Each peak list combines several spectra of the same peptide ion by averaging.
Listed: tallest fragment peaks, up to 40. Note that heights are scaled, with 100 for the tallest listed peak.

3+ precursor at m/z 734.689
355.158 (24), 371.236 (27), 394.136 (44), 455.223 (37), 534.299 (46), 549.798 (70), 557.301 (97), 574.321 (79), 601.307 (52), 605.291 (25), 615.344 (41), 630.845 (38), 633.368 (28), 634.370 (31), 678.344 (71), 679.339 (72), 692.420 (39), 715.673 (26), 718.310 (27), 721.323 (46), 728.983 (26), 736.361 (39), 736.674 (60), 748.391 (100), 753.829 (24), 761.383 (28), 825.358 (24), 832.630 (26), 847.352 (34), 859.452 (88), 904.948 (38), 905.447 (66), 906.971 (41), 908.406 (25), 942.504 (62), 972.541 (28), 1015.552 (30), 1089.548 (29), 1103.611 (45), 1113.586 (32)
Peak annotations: 371.236 y3 +VPR, 534.299 y4 +Y, 633.368 y5 +V, 748.391 y6 +D, 601.307 y10++, 678.344 y12++ +PG, 904.948 y17++, 394.136 b3 +DMF, 847.352 b8, 355.158 internal PAAD, 905.447 y17++ isotope
Possible identities:
- DMFPAADVPGPDQIDVYVPR (prob. 90%)
Modifications: none; Elemental formula: C99H148N24O31S; Calculated mass: 2201.0463 Da; Residues whose order the peaks leave open: D1-F3, P4-V8, P9-G10, P11-I14, V18-R20

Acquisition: The analysed material came from Zea mays. Precursor fragmentation: CID.